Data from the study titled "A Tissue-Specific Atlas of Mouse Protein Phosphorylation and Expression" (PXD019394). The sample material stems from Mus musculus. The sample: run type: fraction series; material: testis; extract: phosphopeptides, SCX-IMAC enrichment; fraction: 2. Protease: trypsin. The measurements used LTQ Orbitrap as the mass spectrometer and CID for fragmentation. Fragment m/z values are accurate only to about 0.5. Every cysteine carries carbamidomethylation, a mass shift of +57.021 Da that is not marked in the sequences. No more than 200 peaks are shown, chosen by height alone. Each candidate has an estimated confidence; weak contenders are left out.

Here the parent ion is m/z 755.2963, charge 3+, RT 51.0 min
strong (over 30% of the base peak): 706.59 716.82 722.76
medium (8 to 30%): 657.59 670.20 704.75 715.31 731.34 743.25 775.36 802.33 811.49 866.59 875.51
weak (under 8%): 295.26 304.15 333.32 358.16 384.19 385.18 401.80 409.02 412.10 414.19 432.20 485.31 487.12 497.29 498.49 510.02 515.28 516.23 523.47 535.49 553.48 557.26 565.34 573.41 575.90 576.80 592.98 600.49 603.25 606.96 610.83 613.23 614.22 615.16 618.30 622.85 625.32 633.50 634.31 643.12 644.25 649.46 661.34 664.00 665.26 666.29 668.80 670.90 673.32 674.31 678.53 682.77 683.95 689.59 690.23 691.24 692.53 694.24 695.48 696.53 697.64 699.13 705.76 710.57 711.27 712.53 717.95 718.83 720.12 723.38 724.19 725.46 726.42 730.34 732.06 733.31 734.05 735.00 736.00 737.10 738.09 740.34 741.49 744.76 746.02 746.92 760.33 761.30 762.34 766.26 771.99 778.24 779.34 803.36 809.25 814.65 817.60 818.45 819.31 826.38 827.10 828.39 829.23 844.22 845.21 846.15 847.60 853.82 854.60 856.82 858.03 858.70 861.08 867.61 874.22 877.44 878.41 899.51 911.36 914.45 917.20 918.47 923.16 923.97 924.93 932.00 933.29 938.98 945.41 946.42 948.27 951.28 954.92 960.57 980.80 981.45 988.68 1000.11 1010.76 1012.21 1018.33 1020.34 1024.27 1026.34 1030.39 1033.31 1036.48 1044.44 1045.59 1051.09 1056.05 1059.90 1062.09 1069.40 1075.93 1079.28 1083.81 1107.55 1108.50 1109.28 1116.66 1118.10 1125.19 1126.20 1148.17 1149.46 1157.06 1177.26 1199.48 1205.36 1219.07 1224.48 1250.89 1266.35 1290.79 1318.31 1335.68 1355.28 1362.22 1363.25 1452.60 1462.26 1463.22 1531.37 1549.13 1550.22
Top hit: ASWGLQDS[+79.9663]PGS[+79.9663]TDSPWQER (0.80) or ASWGLQDS[+79.9663]PGST[+79.9663]DSPWQER (0.15)
Source protein: Inner centromere protein (Incenp, Q9WU62)
Location: 238-256
Precursor neutral mass: 2262.867 Da
Peak labels, taking the likeliest candidate: 304.15 y2, 432.20 y3, 497.29 b5-H2O, 515.28 b5, 516.23 b5 iso1, 618.30 y4, 670.20 y11²⁺, 682.77 b13-H3PO4²⁺, 704.75 y12-H3PO4²⁺, 715.31 y5, 722.76 precursor-H3PO4³⁺, 726.42 b14-H3PO4²⁺, 762.34 y13-H3PO4²⁺, 775.36 b14²⁺, 802.33 y6, 803.36 y6 iso1, 811.49 y13²⁺, 866.59 y14-H2O²⁺, 875.51 y14²⁺, 960.57 y16²⁺